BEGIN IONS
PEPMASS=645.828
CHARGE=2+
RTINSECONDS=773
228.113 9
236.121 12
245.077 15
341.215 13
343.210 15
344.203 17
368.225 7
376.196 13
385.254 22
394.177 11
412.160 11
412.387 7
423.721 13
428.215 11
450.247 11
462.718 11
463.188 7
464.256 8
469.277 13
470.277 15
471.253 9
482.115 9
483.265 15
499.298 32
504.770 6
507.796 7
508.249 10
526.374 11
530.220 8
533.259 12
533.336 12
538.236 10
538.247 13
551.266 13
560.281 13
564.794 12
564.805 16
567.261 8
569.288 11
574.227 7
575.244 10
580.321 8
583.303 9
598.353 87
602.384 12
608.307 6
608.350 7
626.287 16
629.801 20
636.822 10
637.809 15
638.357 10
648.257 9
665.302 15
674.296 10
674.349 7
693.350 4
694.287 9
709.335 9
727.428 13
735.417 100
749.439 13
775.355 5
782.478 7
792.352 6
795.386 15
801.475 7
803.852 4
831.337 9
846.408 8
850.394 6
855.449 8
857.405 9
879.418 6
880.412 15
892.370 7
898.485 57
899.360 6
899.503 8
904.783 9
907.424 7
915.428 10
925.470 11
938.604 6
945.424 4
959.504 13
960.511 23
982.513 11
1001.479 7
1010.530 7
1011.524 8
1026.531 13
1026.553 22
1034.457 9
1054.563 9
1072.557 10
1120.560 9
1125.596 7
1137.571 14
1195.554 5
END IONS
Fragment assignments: 385.25: y3 +PLR, 499.30: y4 +N, 735.42: y6 +HV, 898.49: y7 +Y, 1026.55: y8 +Q, 792.35: b6, 368.23: y3-NH3, 538.24: b4-H2O, 775.36: b6-NH3, 636.82: p-H2O^2
Possible sequences:
1. YTQYHVNPLR, probability 0.99
Mods: none; Formula: C59H87N17O16; Backbone bonds with an ion: 5 of 9; Order not shown by the fragments: Y1-T2, H5-V6, P8-R10

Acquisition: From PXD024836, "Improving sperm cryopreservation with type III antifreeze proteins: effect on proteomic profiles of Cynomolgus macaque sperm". Conditions of this sample: organism: Macaca fascicularis; material: sperm. Protease for the digest: trypsin. These spectra were measured on timsTOF Pro.